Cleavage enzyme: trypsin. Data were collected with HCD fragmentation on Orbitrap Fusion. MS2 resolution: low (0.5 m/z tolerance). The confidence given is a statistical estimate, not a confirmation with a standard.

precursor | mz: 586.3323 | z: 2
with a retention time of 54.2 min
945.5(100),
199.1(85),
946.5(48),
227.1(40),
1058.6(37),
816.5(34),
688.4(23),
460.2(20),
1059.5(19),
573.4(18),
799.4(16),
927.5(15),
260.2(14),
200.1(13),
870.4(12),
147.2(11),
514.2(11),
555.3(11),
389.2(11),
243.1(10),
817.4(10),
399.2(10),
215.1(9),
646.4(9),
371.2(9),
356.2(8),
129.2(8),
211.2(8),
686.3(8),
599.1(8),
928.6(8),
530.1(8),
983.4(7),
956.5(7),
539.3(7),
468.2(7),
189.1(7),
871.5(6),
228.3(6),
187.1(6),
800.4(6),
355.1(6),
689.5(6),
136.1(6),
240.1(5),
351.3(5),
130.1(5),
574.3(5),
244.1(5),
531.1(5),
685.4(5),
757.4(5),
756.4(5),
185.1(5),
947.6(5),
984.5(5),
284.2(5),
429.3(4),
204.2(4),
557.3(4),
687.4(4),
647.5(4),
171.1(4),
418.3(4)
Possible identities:
- ILEQDLAELK [65%]
- IIEQDLAELK [35%]
Precursor neutral mass: 1170.650 Da
Peak labels, taking the likeliest candidate: 129.2: y1-H2O; 147.2: y1; 199.1: a2; 227.1: b2; 243.1: y2-NH3; 260.2: y2; 356.2: b3; 371.2: y3-H2O; 389.2: y3; 460.2: y4; 555.3: y5-H2O; 573.4: y5; 574.3: y5 iso1; 688.4: y6; 689.5: y6 iso1; 799.4: y7-NH3; 800.4: y7-NH3 iso1; 816.5: y7; 817.4: y7 iso1; 927.5: y8-H2O; 928.6: y8-H2O iso1; 945.5: y8; 946.5: y8 iso1; 1058.6: y9; 1059.5: y9 iso1